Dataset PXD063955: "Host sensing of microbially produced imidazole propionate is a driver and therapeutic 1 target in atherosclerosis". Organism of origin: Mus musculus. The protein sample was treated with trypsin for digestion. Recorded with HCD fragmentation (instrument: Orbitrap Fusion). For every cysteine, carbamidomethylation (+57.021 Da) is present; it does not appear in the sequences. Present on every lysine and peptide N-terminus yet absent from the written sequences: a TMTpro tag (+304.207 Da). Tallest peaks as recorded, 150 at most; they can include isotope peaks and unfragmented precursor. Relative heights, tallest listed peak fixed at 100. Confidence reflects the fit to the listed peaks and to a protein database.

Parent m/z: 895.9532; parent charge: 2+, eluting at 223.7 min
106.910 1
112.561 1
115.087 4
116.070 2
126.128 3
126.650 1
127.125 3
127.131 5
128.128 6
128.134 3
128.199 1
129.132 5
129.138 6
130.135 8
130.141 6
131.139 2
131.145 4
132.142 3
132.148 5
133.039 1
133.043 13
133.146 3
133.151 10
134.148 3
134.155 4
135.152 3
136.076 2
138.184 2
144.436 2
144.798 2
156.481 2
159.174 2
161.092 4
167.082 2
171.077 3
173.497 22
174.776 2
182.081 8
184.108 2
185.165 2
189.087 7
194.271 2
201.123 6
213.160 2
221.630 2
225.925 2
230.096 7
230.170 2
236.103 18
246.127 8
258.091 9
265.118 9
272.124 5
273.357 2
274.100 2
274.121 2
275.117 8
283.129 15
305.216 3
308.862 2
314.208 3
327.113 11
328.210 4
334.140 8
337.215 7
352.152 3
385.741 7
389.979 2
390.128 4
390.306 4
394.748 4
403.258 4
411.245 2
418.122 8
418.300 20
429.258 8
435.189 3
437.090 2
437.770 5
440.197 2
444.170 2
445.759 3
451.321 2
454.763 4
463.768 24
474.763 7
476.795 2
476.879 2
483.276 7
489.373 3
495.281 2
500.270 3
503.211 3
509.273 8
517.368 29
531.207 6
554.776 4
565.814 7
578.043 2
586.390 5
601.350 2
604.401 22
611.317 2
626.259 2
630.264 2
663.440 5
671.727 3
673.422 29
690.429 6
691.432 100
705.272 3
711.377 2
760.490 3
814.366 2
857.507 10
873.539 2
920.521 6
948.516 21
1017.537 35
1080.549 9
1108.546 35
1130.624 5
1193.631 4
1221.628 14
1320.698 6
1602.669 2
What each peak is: tag reporter at 126.13 | tag reporter at 127.13 | tag reporter at 127.13 | tag reporter at 128.13 | tag reporter at 128.13 | tag reporter at 129.13 | tag reporter at 129.14 | tag reporter at 130.14 | tag reporter at 130.14 | tag reporter at 131.14 | tag reporter at 131.15 | tag reporter at 132.14 | tag reporter at 132.15 | C(cam) immonium at 133.04 | tag reporter at 133.15 | tag reporter at 133.15 | tag reporter at 134.15 | tag reporter at 134.16 | tag reporter at 135.15 | Y immonium at 136.08 | int. TS-CO at 161.09 | int. TS-H2O at 171.08 | y(1) at 182.08 | int. IV-CO at 185.17 | int. TS at 189.09 | int. VT at 201.12 | int. IV at 213.16 | int. PC-CO at 230.10 | int. CI-CO at 246.13 | int. PC at 258.09 | y(2)-H2O at 265.12 | int. SSP at 272.12 | int. CI at 274.12 | y(2) at 283.13 | intact tag at 305.22 | int. IVT at 314.21 | y(3)-H2O at 352.15 | a(1) at 390.31 | int. PCC at 418.12 | b(1) at 418.30 | a(2) at 489.37 | b(2) at 517.37 | int. PCCI at 531.21 | b(3)-H2O at 586.39 | b(3) at 604.40 | a(4) at 663.44 | b(4)-H2O at 673.42 | b(4) at 691.43 | a(6) at 920.52 | b(6) at 948.52 | a(7) at 1080.55 | b(7) at 1108.55 | a(8) at 1193.63 | b(8) at 1221.63 | b(9) at 1320.70
Proposed sequence: LVSSPCCIVTSTY (confidence 99%)
Mods: only the fixed ones
Calculated monoisotopic mass: 1789.8915 Da
Precursor mass error: +0.2 ppm
Share of listed intensity explained: 61%
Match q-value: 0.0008
Protein's organism: Mus musculus
Measured neutral mass: 1789.892 Da
Residues whose order the peaks leave open: P5-C6, T10-S11